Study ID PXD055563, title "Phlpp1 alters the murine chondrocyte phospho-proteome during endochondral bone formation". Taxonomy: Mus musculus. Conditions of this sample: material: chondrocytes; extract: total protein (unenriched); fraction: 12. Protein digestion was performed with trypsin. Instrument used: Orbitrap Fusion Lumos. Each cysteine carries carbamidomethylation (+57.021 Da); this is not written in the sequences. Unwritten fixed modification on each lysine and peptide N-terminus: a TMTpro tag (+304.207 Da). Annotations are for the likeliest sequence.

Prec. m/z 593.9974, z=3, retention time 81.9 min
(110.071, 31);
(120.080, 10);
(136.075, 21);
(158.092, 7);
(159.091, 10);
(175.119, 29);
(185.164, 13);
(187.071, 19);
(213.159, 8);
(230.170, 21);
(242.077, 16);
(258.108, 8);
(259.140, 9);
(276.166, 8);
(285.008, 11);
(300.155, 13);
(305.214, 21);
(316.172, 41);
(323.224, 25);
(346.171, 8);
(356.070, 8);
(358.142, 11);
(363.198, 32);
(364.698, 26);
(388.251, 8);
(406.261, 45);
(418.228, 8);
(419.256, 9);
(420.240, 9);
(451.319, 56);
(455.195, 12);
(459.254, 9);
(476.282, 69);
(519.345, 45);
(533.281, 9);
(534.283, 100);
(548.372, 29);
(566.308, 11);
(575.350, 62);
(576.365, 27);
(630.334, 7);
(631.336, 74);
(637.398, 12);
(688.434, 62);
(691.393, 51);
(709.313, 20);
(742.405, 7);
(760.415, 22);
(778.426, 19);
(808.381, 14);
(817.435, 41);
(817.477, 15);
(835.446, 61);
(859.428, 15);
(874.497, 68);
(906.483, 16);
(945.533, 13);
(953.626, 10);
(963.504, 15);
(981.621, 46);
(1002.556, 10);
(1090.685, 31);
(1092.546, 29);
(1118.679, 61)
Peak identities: 175.119: y1; 276.166: y2; 363.198: y3; 476.282: y4; 575.350: y5; 688.434: y6; 817.477: y7; 874.497: y8; 945.533: y9; 1002.556: y10; 406.261: b1; 519.345: b2; 576.365: b3; 691.393: b4; 778.426: b5; 835.446: b6; 906.483: b7; 963.504: b8; 1092.546: b9; 158.092: y1-17; 259.140: y2-17; 346.171: y3-17; 459.254: y4-17; 760.415: b5-18; 817.435: b6-18; 548.372: a3; 185.164: int LV-28; 187.071: int GE; 213.159: int LV; 258.108: int AGE; 300.155: int GEL; 305.214: intact tag
Possible peptides:
1. TLGDSGAGELVLSTR | 99%
Monoisotopic mass: 1778.9699 Da | Precursor error: +0.3 ppm | Bond coverage: 14 of 14 | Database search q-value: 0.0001 | Source protein: Platelet-derived growth factor receptor beta (Pdgfrb, P05622) | Position in protein: 355-369 | Species: Mus musculus | Precursor neutral mass: 1778.970 Da | Order not fixed by the main ion series: none